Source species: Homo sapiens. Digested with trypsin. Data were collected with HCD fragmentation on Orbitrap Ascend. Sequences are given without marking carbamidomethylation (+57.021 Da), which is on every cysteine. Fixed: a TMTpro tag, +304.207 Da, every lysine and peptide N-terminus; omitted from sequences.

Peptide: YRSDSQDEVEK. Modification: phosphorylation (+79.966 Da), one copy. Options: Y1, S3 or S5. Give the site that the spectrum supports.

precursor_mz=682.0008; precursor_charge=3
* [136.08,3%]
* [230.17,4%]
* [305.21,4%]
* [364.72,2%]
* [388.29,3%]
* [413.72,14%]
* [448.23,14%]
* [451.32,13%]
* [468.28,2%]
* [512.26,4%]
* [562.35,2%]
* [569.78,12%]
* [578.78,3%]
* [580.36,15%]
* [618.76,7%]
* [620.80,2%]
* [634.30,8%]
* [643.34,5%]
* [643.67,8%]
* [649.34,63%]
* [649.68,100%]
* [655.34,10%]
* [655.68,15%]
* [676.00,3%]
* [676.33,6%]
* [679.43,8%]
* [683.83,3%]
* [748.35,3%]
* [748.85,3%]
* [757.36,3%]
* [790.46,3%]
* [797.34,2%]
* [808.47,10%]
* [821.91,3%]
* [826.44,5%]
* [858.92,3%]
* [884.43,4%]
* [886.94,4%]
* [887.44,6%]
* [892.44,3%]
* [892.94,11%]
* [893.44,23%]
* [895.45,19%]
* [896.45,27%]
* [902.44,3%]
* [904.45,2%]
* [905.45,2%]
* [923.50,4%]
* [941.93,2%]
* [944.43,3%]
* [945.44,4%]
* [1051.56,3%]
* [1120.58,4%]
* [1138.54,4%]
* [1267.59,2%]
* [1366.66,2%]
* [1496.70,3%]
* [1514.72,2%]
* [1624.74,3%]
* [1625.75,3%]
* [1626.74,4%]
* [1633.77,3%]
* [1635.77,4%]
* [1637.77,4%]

The modification is located at S5, i.e. YRSDS(ph)QDEVEK. When tested against b4(2+) at 413.72 and b4 at 826.44, the placement at S5 holds and the placement at S3 does not. b4(2+) at 413.72, b1 at 468.28 and b4 at 826.44 can be explained by S5 but not by Y1.

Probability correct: 99%
Marked peaks: 451.32 y1 +K, 580.36 y2 +E, 679.43 y3 +V, 808.47 y4 +E, 923.50 y5 +D, 1051.56 y6 +Q, 468.28 b1 +Y, 826.44 b4 +RSD, 413.72 b4(2+), 618.76 b7(2+) +S(ph)QD, 797.34 b10(2+) +EVE, 562.35 y2-H2O, 790.46 y4-H2O, 1120.58 y7-H3PO4, 448.23 b5-H3PO4(2+), 512.26 b6-H3PO4(2+), 1138.54 b7-H3PO4, 569.78 b7-H3PO4(2+), 1267.59 b8-H3PO4, 634.30 b8-H3PO4(2+), 1366.66 b9-H3PO4, 683.83 b9-H3PO4(2+), 748.35 b10-H3PO4(2+), 649.34 parent-H3PO4(3+), 676.00 parent-H2O(3+), 676.33 parent-NH3(3+), 136.08 immonium Y, 305.21 tag ion, 649.68 parent-H3PO4(3+) M+1, 748.85 b10-H3PO4(2+) M+1